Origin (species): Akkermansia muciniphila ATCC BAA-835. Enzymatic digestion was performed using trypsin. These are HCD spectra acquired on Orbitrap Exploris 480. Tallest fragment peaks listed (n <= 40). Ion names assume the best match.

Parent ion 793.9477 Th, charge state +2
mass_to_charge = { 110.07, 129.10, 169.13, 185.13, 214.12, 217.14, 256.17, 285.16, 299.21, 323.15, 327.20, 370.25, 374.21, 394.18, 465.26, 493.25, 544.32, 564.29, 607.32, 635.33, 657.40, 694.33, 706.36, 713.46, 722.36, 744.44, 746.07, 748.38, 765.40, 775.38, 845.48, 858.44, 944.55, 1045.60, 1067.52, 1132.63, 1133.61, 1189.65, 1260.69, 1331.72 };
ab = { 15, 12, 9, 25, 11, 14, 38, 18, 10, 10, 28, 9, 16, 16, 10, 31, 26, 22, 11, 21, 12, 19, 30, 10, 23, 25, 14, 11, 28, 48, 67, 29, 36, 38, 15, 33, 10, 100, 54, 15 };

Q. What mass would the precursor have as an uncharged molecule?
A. 1585.881 Da [(m/z − 1.00728) × 2].

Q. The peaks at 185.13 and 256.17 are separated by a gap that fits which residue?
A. Measured gap 71.04 versus residue mass 71.04: a match to alanine (A).

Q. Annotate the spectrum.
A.
| m/z | ion |
|---|---|
| 185.13 | b2 |
| 214.12 | internal AAA |
| 256.17 | b3 |
| 285.16 | internal AAAA |
| 299.21 | a4 |
| 327.20 | b4 |
| 374.21 | y3 |
| 544.32 | y5 |
| 657.40 | y6 |
| 744.44 | y7 |
| 845.48 | y8 |
| 944.55 | y9 |
| 1045.60 | y10 |
| 1132.63 | y11 |
| 1189.65 | y12 |
| 1260.69 | y13 |
| 1331.72 | y14 |

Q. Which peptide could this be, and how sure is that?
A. LAAAAGSTVTSLGIAQR - 99%

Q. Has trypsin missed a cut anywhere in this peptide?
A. It has none.

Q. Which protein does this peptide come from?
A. Outer membrane autotransporter barrel domain protein (Amuc_1537, B2ULH1), residues 2824 to 2840.

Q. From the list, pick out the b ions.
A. b2, b3 and b4.